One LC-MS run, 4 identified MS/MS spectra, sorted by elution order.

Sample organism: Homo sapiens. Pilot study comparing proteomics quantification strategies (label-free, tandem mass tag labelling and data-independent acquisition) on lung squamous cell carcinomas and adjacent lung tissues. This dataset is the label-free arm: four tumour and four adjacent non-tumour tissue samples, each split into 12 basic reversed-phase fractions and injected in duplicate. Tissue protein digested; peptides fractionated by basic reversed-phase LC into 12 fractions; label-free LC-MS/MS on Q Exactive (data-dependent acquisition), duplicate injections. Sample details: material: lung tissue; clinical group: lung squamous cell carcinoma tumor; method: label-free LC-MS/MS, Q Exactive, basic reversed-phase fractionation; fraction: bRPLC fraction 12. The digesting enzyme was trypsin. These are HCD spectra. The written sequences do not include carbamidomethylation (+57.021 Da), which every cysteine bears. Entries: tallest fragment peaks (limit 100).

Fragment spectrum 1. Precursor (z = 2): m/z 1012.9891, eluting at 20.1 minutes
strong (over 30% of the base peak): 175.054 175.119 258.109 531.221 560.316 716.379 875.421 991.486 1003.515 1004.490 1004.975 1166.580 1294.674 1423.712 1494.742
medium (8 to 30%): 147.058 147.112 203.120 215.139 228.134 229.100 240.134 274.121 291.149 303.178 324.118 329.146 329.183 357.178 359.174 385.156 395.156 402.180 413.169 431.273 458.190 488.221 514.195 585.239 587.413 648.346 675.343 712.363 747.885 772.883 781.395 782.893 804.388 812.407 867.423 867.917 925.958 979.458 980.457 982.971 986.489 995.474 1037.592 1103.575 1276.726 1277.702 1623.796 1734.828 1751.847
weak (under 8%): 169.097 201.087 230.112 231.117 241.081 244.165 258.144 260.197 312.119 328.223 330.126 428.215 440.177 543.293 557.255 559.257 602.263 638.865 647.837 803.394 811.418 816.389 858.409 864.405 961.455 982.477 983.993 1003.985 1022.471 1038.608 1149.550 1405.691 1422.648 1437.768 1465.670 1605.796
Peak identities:
175.119,y1 +R
303.178,y2 +Q
431.273,y3 +K
560.316,y4 +E
675.343,y5 +D
804.388,y6 +E
875.421,y7 +A
1003.515,y8 +K
1166.580,y9 +Y
1294.674,y10 +K
647.837,y10^2
1423.712,y11 +E
712.363,y11^2
1494.742,y12 +A
747.885,y12^2
1623.796,y13 +E
812.407,y13^2
1751.847,y14 +Q
925.958,y15^2 +V
175.054,b1 +[+43.0058]-M
274.121,b2 +V
402.180,b3 +Q
531.221,b4 +E
602.263,b5 +A
1022.471,b8 +EKY
1465.670,b12
543.293,y4-17
986.489,y8-17
1149.550,y9-17
1405.691,y11-18
1605.796,y13-18
803.394,y13-18^2
1734.828,y14-17
867.423,y14-18^2
867.917,y14-17^2
385.156,b3-17
514.195,b4-17
585.239,b5-17
147.058,a1
1003.985,parent-18^2
201.087,int(EA)
228.134,int(VQ)
230.112,int(QE-28)
240.134,int(EK-18)
258.109,int(QE)
258.144,int(EK)
329.146,int(QEA)
329.183,int(AEK)
357.178,int(VQE)
428.215,int(VQEA)
458.190,int(QEAE)
Plausible peptides:
1) [+43.0058]-MVQEAEKYKAEDEKQR, probability 99%
Chemical formula: C84H137N25O31S
Calculated mass: 2023.9633 Da
Precursor neutral mass: 2023.964 Da

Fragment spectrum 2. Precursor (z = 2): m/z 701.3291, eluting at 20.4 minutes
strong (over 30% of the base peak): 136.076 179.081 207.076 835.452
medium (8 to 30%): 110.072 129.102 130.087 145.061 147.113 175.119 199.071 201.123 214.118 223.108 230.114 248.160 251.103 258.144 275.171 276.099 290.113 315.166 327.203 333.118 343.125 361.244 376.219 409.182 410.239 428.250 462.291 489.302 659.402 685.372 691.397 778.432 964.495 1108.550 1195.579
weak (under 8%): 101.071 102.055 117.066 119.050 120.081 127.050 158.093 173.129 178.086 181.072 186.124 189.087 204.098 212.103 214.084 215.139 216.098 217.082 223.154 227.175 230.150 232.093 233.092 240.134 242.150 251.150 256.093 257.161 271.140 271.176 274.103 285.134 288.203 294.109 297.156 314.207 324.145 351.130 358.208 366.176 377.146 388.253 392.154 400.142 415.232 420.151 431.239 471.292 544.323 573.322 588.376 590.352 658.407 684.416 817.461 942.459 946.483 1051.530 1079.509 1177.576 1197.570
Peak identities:
147.113,y1 +K
248.160,y2 +T
361.244,y3 +L
462.291,y4 +T
590.352,y5 +Q
691.397,y6 +T
778.432,y7 +S
835.452,y8 +G
964.495,y9 +E
1051.530,y10 +S
1108.550,y11 +G
1195.579,y12 +S
207.076,b1 +[+43.0058]-Y
294.109,b2 +S
351.130,b3 +G
129.102,y1-18
130.087,y1-17
230.150,y2-18
573.322,y5-17
946.483,y9-18
1177.576,y12-18
276.099,b2-18
333.118,b3-18
420.151,b4-18
179.081,a1
117.066,int(SG-28)
127.050,int(SG-18)
145.061,int(SG)
189.087,int(ST)
199.071,int(SE-18)
212.103,int(TQ-18)
214.084,int(SGS-18)
215.139,int(TL)
217.082,int(SE)
230.114,int(TQ)
232.093,int(SGS)
256.093,int(GSE-18)
274.103,int(GSE)
101.071,Q immonium
102.055,E immonium
136.076,Y immonium
Plausible peptides:
1) [+43.0058]-YSGSEGSTQTLTK, probability 99%
Chemical formula: C57H92N16O25
Calculated mass: 1400.6420 Da
Precursor neutral mass: 1400.644 Da

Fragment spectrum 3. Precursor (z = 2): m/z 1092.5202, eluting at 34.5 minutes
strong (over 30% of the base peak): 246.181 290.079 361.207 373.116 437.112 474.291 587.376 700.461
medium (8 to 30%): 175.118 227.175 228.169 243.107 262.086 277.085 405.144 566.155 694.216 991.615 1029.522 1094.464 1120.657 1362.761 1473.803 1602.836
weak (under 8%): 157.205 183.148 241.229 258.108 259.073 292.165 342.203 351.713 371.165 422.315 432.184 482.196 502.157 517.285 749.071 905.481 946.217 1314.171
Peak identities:
246.181,y2 +VK
361.207,y3 +D
474.291,y4 +L
587.376,y5 +L
700.461,y6 +I
991.615,y8 +YK
1120.657,y9 +E
1362.761,y11 +NQ
290.079,b2 +CE
437.112,b3 +M[+15.9949]
566.155,b4 +E
694.216,b5 +Q
228.169,y2-18
1473.803,y12-17
373.116,b3-64
502.157,b4-64
262.086,a2
227.175,int(IL)
243.107,int(QN)
258.108,int(EQ)
259.073,int(EM[+15.9949]-18)
277.085,int(EM[+15.9949])
292.165,int(YK)
342.203,int(LLD)
371.165,int(QQN)
405.144,int(M[+15.9949]EQ)
Plausible peptides:
1) CEM[+15.9949]EQQNQEYKILLDVK, probability 99%
Chemical formula: C92H150N24O33S2
Calculated mass: 2183.0239 Da
Precursor neutral mass: 2183.026 Da

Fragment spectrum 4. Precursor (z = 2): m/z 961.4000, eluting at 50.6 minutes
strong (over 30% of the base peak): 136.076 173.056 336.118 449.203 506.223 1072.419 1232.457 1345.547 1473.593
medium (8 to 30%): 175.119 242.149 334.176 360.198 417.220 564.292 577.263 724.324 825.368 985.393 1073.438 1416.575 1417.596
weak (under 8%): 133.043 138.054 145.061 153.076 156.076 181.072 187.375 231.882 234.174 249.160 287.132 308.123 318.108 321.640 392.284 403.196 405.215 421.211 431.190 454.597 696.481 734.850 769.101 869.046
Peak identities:
175.119,y1 +R
360.198,y3 +GQ
417.220,y4 +G
564.292,y5 +F
724.324,y6 +C
825.368,y7 +T
985.393,y8 +C
1072.419,y9 +S
1232.457,y10 +C
1345.547,y11 +I
1416.575,y12 +A
1473.593,y13 +G
173.056,b1 +[+43.0058]-E
336.118,b2 +Y
449.203,b3 +L
506.223,b4 +G
577.263,b5 +A
318.108,b2-18
431.190,b3-18
145.061,a1
308.123,a2
421.211,a3
242.149,int(LGA)
334.176,int(YLG)
405.215,int(YLGA)
133.043,C(cam) immonium
136.076,Y immonium
Plausible peptides:
1) [+43.0058]-EYLGAICSCTCFGGQR, probability 99%
Chemical formula: C78H120N24O27S3
Calculated mass: 1920.7917 Da
Precursor neutral mass: 1920.785 Da